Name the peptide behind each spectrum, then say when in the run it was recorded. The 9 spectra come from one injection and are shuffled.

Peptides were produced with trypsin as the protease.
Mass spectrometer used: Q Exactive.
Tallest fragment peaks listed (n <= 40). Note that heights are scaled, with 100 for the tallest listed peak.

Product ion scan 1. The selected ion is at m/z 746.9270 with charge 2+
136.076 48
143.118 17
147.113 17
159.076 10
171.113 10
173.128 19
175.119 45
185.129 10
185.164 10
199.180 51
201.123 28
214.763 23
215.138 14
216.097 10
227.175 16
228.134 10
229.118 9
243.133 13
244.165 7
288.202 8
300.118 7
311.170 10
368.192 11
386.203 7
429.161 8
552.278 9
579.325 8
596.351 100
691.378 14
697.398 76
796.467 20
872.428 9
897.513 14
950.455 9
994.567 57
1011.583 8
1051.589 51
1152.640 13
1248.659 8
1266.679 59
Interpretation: LIGGTGPTVTPPNLR [secure, 99%]
Assignments:
ion	m/z
int(IG-CO)	143.118
int(GT)	159.076
int(IG)	171.113
int(TV-CO)	173.128
y1	175.119
a2	199.180
int(TV)	201.123
int(GGT)	216.097
b2	227.175
int(NL)	228.134
y2	288.202
y5-NH3	579.325
b7	596.351
b8	697.398
b9	796.467
b10	897.513
b11	994.567
y10	1051.589
y11	1152.640
y13-H2O	1248.659
y13	1266.679
RT: 56.8 min

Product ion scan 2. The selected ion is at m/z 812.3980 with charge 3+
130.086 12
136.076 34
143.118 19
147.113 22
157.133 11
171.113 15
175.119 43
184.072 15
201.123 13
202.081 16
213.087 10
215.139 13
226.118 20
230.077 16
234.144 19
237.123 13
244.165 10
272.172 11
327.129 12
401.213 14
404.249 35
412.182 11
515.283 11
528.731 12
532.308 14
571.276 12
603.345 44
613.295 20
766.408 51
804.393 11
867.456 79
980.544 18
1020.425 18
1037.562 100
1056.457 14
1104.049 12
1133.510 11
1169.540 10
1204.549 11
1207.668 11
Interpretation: NDPQGEKNTEDGIGLTYAQGLSK [secure, 99%]
Assignments:
ion	m/z
y1-NH3	130.086
imm. Y	136.076
int(GI-CO)	143.118
y1	147.113
int(GI)	171.113
int(LS)	201.123
a2	202.081
int(DP)	213.087
int(LT)	215.139
int(PQ)	226.118
b2	230.077
y2	234.144
b3	327.129
y4	404.249
int(PQGE)	412.182
y5-NH3	515.283
y5	532.308
y6	603.345
y7	766.408
y8	867.456
y9	980.544
y10	1037.562
y12	1207.668
RT: 52.1 min

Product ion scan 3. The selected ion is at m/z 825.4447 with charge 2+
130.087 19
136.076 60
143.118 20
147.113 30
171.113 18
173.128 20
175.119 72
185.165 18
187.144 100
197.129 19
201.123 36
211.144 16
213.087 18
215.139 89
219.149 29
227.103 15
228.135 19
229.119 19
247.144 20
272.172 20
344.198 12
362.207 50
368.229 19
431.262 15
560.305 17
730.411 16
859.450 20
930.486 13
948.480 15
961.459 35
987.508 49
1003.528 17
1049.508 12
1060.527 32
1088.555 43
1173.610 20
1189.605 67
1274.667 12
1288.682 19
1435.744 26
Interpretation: TIFVTTGAEAVENAVK [secure, 99%]
Assignments:
ion	m/z
y1-NH3	130.087
int(AV-CO)	143.118
y1	147.113
int(AV)	171.113
int(VT-CO)	173.128
a2	187.144
b2-H2O	197.129
int(VT)	201.123
b2	215.139
int(FV-CO)	219.149
int(VE)	229.119
int(FV)	247.144
b3-H2O	344.198
b3	362.207
y4	431.262
y5	560.305
y7	730.411
y8	859.450
y9	930.486
y10	987.508
y11	1088.555
y12	1189.605
y13	1288.682
y14	1435.744
RT: 68.7 min

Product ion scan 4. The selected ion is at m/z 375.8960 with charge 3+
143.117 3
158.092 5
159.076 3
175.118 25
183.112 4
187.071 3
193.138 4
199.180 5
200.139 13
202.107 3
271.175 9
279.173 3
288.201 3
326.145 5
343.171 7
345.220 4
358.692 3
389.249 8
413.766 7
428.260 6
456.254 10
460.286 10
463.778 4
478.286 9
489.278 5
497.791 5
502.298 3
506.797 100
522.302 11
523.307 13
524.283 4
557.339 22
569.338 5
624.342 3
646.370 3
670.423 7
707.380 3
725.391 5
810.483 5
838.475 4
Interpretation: LGERLPATLR [secure, 99%]
Assignments:
ion	m/z
a2	143.117
y1-NH3	158.092
int(GE-CO)	159.076
y1	175.118
int(GE)	187.071
y2-NH3	271.175
y5^2	279.173
y2	288.201
int(GER)	343.171
y3	389.249
y7^2	413.766
a4	428.260
b4	456.254
y4	460.286
y8^2	478.286
y9-H2O^2	497.791
y9^2	506.797
y5	557.339
b5	569.338
y6	670.423
a8	810.483
b8	838.475
RT: 42.7 min

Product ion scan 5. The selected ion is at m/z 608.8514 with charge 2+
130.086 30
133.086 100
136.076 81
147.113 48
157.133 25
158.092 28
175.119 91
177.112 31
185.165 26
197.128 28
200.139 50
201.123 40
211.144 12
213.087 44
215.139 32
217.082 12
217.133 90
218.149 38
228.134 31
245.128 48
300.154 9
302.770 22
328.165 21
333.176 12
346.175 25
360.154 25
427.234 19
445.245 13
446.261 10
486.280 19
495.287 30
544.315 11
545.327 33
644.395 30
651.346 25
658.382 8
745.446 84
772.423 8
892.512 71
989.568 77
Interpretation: GGLPFTVVLDAK [secure, 99%]
Assignments:
ion	m/z
y1-NH3	130.086
y1	147.113
a3	200.139
y2-NH3	201.123
int(LP)	211.144
int(PF-CO)	217.133
y2	218.149
b3	228.134
int(PF)	245.128
int(LDA)	300.154
int(PFT-H2O)	328.165
y3	333.176
int(PFT)	346.175
int(PFTV)	445.245
y4	446.261
y9-H2O^2	486.280
y9^2	495.287
int(PFTVV)	544.315
y5	545.327
y6	644.395
y7	745.446
y8	892.512
y9	989.568
RT: 81.3 min

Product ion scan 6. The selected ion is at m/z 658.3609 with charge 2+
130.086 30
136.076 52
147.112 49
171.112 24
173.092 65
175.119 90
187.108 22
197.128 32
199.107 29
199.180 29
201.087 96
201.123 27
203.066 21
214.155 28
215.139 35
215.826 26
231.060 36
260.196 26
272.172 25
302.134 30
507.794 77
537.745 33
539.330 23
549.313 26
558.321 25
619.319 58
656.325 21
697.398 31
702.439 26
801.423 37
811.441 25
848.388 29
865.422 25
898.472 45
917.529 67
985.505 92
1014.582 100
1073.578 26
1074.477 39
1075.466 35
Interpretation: AETPSQTEIVLK [secure, 99%]
Assignments:
ion	m/z
y1-NH3	130.086
y1	147.112
a2	173.092
b2	201.087
y2	260.196
b3	302.134
y9^2	507.794
y10-H2O^2	549.313
y10^2	558.321
int(PSQTEI)	656.325
y6	702.439
y8	917.529
y9	1014.582
RT: 45.3 min

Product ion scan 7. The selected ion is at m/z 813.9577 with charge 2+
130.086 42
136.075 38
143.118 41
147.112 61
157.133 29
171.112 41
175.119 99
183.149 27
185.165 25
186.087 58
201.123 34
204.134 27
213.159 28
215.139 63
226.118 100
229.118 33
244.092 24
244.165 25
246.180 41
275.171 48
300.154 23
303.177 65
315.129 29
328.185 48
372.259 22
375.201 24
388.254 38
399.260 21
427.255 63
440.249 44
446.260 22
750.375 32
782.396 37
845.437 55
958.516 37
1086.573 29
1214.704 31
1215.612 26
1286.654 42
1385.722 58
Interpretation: KIVAEQLGVNEAEVK [secure, 99%]
Assignments:
ion	m/z
y1-NH3	130.086
y1	147.112
y2	246.180
int(VAE)	300.154
int(NEA)	315.129
y4	446.260
y8	845.437
y9	958.516
y10	1086.573
y11	1215.612
y12	1286.654
y13	1385.722
RT: 44.5 min

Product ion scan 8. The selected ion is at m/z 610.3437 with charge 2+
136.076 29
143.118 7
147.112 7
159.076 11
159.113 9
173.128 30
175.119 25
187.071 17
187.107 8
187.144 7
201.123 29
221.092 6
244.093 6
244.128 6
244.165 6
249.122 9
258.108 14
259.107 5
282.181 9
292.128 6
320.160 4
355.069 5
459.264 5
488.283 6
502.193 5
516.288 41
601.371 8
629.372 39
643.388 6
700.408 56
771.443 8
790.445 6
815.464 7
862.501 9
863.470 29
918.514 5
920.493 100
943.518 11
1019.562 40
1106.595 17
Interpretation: LSVGYALGNGLR [secure, 99%]
Assignments:
ion	m/z
imm. Y	136.076
int(SV-CO)	159.113
a2	173.128
y1	175.119
int(SV)	187.107
b2	201.123
int(GY)	221.092
int(SVG)	244.128
b3-H2O	282.181
int(GYA)	292.128
int(VGY)	320.160
y4	459.264
y5	516.288
y6	629.372
y7	700.408
y8	863.470
y9	920.493
y10	1019.562
y11	1106.595
RT: 60.8 min

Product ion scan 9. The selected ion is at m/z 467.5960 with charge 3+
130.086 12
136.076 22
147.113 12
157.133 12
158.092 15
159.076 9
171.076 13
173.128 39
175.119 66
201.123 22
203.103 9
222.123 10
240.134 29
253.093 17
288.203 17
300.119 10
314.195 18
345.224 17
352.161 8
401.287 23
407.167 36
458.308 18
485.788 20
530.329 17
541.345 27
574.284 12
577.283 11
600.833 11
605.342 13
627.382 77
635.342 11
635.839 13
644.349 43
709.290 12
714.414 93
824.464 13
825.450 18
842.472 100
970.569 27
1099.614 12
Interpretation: ISTEKQSPELIR [secure, 99%]
Assignments:
ion	m/z
y1-NH3	158.092
a2	173.128
y1	175.119
b2	201.123
y2	288.203
y5^2	314.195
y3	401.287
y8^2	485.788
y4	530.329
y10^2	600.833
y5	627.382
y11-H2O^2	635.342
y11-NH3^2	635.839
y11^2	644.349
y6	714.414
y7-H2O	824.464
y7-NH3	825.450
y7	842.472
y8	970.569
y9	1099.614
RT: 34.6 min